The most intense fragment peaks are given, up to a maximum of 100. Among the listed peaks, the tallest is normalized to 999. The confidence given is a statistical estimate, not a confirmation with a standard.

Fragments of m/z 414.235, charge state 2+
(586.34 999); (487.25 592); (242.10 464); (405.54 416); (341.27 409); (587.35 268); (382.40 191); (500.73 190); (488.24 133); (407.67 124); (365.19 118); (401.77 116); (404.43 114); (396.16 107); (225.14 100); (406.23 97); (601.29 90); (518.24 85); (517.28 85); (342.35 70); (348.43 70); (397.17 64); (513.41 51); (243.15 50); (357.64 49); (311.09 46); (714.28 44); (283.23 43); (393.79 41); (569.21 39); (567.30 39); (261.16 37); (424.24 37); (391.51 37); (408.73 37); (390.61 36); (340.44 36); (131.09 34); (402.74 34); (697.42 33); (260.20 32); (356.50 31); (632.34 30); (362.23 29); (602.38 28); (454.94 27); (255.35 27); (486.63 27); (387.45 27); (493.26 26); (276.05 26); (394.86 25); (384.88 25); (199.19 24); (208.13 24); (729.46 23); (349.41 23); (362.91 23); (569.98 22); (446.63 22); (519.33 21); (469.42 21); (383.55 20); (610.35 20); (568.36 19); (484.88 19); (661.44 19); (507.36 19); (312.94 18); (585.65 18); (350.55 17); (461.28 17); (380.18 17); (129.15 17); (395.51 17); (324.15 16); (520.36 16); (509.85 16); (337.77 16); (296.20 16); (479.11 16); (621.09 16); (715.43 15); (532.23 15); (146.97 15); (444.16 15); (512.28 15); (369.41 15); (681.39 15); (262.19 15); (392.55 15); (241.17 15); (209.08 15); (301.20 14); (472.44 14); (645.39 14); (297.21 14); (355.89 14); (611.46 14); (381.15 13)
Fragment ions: 586.34 y5+ | 487.25 y4+ | 242.10 b2+ | 405.54 p-H2O++ | 341.27 b3+ | 587.35 y5+ isotope | 488.24 y4+ isotope | 225.14 b2-NH3+ | 567.30 b5+ | 261.16 y2+
Ranked matches:
1) LQVPENK [almost certain, 99%]
Modifications: none
Chemical formula: C36H62N10O12
Theoretical neutral mass: 826.4549 Da
Matched intensity: 51%
Bonds covered: 3 of 6
Protein's organism: Ceratopteris richardii

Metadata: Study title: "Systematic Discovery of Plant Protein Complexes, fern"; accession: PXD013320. The biological material was derived from Ceratopteris richardii. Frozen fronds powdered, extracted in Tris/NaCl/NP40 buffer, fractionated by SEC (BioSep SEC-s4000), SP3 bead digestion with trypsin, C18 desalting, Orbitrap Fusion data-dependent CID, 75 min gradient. Experimental condition: run type: fraction series; material: frond extract; extract: native extract, size exclusion chromatography. The proteins had been digested by trypsin. Instrument: Orbitrap Fusion. Expect fragment mass errors of up to 0.5 m/z.